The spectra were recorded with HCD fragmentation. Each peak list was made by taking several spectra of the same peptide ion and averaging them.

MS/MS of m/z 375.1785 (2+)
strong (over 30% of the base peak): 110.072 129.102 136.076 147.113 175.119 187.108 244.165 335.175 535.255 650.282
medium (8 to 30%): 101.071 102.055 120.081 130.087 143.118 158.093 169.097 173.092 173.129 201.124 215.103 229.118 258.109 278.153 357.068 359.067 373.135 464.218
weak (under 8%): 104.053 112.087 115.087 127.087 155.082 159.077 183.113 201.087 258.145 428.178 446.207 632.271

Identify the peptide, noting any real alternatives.
VDAEGMK
Confidence: 0.99

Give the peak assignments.
102.055 → Imm-E
104.053 → Imm-M
129.102 → y_1-H2O
130.087 → y_1-NH3
147.113 → y_1
173.092 → int AE-CO
187.108 → a_2
201.087 → int AE
215.103 → b_2
258.109 → int AEG
258.145 → a_3
278.153 → y_2
335.175 → y_3
373.135 → int DAEG
446.207 → y_4-H2O
464.218 → y_4
535.255 → y_5
632.271 → y_6-H2O
650.282 → y_6